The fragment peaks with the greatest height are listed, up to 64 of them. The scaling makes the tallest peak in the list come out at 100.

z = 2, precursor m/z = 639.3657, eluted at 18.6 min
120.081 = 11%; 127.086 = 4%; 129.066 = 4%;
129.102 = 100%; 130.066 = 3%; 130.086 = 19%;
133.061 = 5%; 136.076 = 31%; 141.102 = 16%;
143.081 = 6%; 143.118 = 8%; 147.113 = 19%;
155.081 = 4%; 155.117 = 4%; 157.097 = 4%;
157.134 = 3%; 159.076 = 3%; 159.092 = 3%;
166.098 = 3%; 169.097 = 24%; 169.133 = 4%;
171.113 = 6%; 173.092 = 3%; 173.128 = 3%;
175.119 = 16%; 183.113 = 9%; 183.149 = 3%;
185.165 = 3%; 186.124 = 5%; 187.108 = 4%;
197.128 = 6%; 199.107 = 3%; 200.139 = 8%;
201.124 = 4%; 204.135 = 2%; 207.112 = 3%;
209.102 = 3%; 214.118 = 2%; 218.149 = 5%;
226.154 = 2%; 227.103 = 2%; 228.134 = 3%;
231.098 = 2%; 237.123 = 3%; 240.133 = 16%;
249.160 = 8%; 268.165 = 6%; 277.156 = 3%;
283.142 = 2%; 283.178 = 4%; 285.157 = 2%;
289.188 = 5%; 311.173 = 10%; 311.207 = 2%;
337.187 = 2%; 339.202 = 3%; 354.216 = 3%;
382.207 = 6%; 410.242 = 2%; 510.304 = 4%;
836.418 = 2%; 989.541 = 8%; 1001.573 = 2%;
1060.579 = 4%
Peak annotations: 147.11 (y(1) +K), 218.15 (y(2) +A), 289.19 (y(3) +A), 1001.57 (y(10)), 277.16 (b(2) +YL), 989.54 (b(9)), 1060.58 (b(10) +A), 129.10 (y(1)-H2O), 130.09 (y(1)-NH3), 200.14 (y(2)-H2O), 201.12 (y(2)-NH3), 249.16 (a(2)), 136.08 (imm. Y)
Peptide candidates:
1. YLASRGLIDAAK	probable
Chemical formula: C57H96N16O17
Mass error: +2.3 ppm
Matched intensity: 45%
Cleavages seen: 4 of 11
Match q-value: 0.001
Measured neutral mass: 1276.717 Da
Residues the ladder does not order: Y1-L2, A3-D9

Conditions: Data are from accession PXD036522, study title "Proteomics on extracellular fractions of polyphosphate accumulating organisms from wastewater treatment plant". Sample details: organism: polyphosphate accumulating organism enrichment (Ca. Accumulibacter, Dechloromonas); material: extracellular polymeric substances of enrichment biomass; treatment: 13C-acetate labelling; medium: mineral medium with acetate and yeast extract; setting: anaerobic-aerobic sequencing batch reactor, end of aerobic phase; extract: alkaline EPS extraction (0.1 M NaOH, 80 °C). Protease used: trypsin. Fragmentation by HCD; spectra measured on Q Exactive.